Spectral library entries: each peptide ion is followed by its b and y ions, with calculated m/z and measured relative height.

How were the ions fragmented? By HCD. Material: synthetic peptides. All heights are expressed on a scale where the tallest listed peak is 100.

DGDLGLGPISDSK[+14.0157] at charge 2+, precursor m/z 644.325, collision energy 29
173.056 (5) <b2+>
248.160 (18) <y2+>
288.083 (56) <b3+>
363.187 (3) <y3+>
401.167 (12) <b4+>
450.219 (11) <y4+>
458.188 (17) <b5+>
500.787 (1) <y10++>
571.272 (10) <b6+>
628.294 (5) <b7+>
660.356 (32) <y6+>
717.378 (100) <y7+>
830.462 (25) <y8+>
887.483 (83) <y9+>
1000.567 (7) <y10+>

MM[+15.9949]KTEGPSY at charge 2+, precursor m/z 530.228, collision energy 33
182.081 (96) <y1+>
269.113 (26) <y2+>
279.083 (24) <b2+>
366.166 (30) <y3+>
396.175 (14) <b7++>
407.178 (8) <b3+>
423.187 (18) <y4+>
439.691 (13) <b8++>
464.708 (4) <y8++>
508.226 (10) <b4+>
552.230 (4) <y5+>
637.268 (14) <b5+>
653.278 (12) <y6+>
694.290 (35) <b6+>
781.373 (100) <y7+>
878.375 (13) <b8+>
928.408 (46) <y8+>

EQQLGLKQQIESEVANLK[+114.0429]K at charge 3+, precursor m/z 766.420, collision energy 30
147.113 (13) <y1+>
258.108 (28) <b2+>
386.167 (24) <b3+>
389.251 (37) <y2+>
393.745 (4) <y6++>
463.259 (3) <b8++>
499.251 (12) <b4+>
502.335 (17) <y3+>
527.288 (17) <b9++>
566.304 (5) <y9++>
583.830 (6) <b10++>
616.378 (38) <y4+>
622.846 (3) <y10++>
648.351 (7) <b11++>
669.357 (14) <b6+>
687.415 (100) <y5+>
691.867 (4) <b12++>
756.389 (6) <b13++>
786.483 (64) <y6+>
797.452 (13) <b7+>
805.923 (5) <b14++>
814.952 (23) <y13++>
871.494 (11) <y14++>
900.005 (57) <y15++>
915.526 (26) <y7+>
925.510 (8) <b8+>
956.547 (37) <y16++>
1002.558 (76) <y8+>
1020.576 (25) <y17++>
1053.569 (13) <b9+>
1131.600 (64) <y9+>
1166.653 (6) <b10+>
1244.684 (15) <y10+>
1372.743 (4) <y11+>
1500.802 (5) <y12+>

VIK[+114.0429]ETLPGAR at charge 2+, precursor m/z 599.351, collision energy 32
175.119 (5) <y1+>
213.160 (9) <b2+>
303.178 (4) <y3+>
400.230 (69) <y4+>
455.298 (13) <b3+>
493.275 (44) <y8++>
513.314 (16) <y5+>
549.817 (20) <y9++>
584.340 (2) <b4+>
614.362 (58) <y6+>
685.388 (1) <b5+>
743.405 (100) <y7+>
798.472 (3) <b6+>
985.543 (84) <y8+>
1098.627 (3) <y9+>

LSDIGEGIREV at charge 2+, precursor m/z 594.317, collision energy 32
201.123 (26) <b2+>
316.150 (37) <b3+>
403.230 (7) <y3+>
516.314 (3) <y4+>
573.336 (28) <y5+>
702.378 (13) <y6+>
759.400 (100) <y7+>
872.484 (28) <y8+>
941.505 (3) <b9+>
987.511 (32) <y9+>
1074.543 (28) <y10+>

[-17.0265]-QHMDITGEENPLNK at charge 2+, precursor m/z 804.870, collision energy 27
147.113 (9) <y1+>
249.098 (67) <b2+>
261.156 (27) <y2+>
374.240 (3) <y3+>
380.139 (28) <b3+>
471.293 (42) <y4+>
495.166 (100) <b4+>
585.336 (13) <y5+>
608.250 (51) <b5+>
709.297 (12) <b6+>
714.378 (13) <y6+>
766.319 (3) <b7+>
843.421 (7) <y7+>
895.361 (13) <b8+>
900.442 (56) <y8+>
1001.490 (92) <y9+>
1024.404 (12) <b9+>
1114.574 (21) <y10+>
1138.447 (32) <b10+>
1229.601 (27) <y11+>
1235.500 (2) <b11+>
1348.584 (7) <b12+>
1360.641 (18) <y12+>
1462.627 (4) <b13+>

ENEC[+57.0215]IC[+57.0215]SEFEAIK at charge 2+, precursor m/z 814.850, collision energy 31
147.113 (16) <y1+>
244.093 (16) <b2+>
260.197 (10) <y2+>
331.234 (14) <y3+>
373.135 (15) <b3+>
460.277 (10) <y4+>
492.229 (3) <y8++>
533.166 (7) <b4+>
607.345 (14) <y5+>
628.786 (4) <y10++>
646.250 (3) <b5+>
736.388 (10) <y6+>
823.420 (36) <y7+>
983.450 (100) <y8+>
1096.534 (39) <y9+>
1256.565 (27) <y10+>
1385.608 (10) <y11+>

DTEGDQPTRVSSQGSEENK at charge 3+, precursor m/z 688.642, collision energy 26
147.113 (1) <y1+>
217.082 (22) <b2+>
261.156 (5) <y2+>
346.124 (7) <b3+>
390.198 (2) <y3+>
403.146 (5) <b4+>
439.696 (3) <y8++>
483.212 (1) <y9++>
500.720 (5) <b9++>
518.173 (7) <b5+>
519.241 (2) <y4+>
550.254 (2) <b10++>
593.770 (2) <b11++>
606.273 (4) <y5+>
610.797 (4) <y11++>
637.286 (1) <b12++>
646.231 (9) <b6+>
661.321 (5) <y12++>
663.294 (16) <y6+>
709.847 (100) <y13++>
729.826 (1) <b14++>
773.876 (32) <y14++>
791.353 (4) <y7+>
831.390 (15) <y15++>
859.901 (94) <y16++>
878.385 (12) <y8+>
924.422 (65) <y17++>
965.417 (9) <y9+>
1000.433 (2) <b9+>
1064.485 (2) <y10+>
1099.501 (2) <b10+>
1186.533 (1) <b11+>
1273.566 (1) <b12+>